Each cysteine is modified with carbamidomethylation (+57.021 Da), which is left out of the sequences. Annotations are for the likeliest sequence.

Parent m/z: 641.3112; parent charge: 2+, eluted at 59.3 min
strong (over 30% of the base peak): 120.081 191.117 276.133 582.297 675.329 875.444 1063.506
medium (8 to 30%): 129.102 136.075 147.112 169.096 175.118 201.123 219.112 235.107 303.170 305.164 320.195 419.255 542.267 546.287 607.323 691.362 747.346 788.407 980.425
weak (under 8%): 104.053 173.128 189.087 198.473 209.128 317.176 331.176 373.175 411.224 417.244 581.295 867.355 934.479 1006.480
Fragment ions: [(1063.506, "y(9)"), (875.444, "y(7)"), (120.081, "immonium F"), (191.117, "a(2)"), (276.133, "b(3)"), (675.329, "y(5)"), (788.407, "y(6)"), (219.112, "b(2)"), (175.118, "y(1)"), (201.123, "SI internal"), (546.287, "y(4)"), (1006.480, "y(8)"), (173.128, "SI-CO internal"), (417.244, "y(3)"), (104.053, "immonium M")]
Peptide candidates: {"AFGMSIEELER": "99%"}
Formula: C55H88N14O19S; Calculated mass: 1280.6071 Da; Mass error: +0.6 ppm; Explained intensity: 57%; Bonds covered: 8 of 10; From protein: GST N-terminal domain-containing protein (SMACR_00542, A0A8S9A122); Residues: 155-165; Precursor neutral mass: 1280.608 Da

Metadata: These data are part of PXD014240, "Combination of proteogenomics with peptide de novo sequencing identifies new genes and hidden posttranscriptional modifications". Organism: Sordaria macrospora. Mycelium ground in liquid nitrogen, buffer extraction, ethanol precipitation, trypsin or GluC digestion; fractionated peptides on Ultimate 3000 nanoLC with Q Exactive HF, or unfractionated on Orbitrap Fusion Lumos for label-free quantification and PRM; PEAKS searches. Protease: trypsin.